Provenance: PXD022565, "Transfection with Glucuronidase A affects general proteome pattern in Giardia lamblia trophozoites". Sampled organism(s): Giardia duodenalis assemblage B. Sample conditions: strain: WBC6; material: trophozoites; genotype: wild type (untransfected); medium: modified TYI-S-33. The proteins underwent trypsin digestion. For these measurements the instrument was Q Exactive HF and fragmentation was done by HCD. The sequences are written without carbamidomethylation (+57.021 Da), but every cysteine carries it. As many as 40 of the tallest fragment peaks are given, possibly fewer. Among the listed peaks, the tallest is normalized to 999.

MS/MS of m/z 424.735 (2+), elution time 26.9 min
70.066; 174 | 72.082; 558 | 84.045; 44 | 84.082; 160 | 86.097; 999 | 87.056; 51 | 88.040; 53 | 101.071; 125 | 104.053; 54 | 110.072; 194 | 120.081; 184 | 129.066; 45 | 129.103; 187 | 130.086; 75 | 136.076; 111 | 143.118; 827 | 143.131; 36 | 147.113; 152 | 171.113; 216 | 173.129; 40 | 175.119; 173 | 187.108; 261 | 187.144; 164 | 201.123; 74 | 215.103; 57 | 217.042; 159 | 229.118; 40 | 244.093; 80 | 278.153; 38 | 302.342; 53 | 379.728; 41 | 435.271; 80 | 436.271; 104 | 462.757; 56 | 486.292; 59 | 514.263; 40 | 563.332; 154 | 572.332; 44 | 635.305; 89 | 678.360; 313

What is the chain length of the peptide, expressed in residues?
Number of residues: 7.

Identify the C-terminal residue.
The residue is arginine (R).

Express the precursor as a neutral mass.
Neutral mass = 2 × (m/z − 1.00728) = 847.455 Da.

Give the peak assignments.
175.119 (y1), 435.271 (y3), 563.332 (y4), 678.360 (y5), 171.113 (b2), 143.118 (a2), 187.108 (internal VD-CO), 215.103 (internal VD), 244.093 (internal DQ), 72.082 (V immonium), 84.045 (Q-NH3 immonium), 86.097 (L/I immonium), 88.040 (D immonium), 101.071 (Q immonium), 120.081 (F immonium)

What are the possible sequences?
AVDQFLR
How sure: 0.95

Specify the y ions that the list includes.
y1, y3, y4 and y5.

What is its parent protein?
Serine/threonine-protein phosphatase (QR46_2387, A0A132NVA3), residues 223 to 229.

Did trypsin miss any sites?
Missed cleavages: none.

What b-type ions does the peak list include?
b2.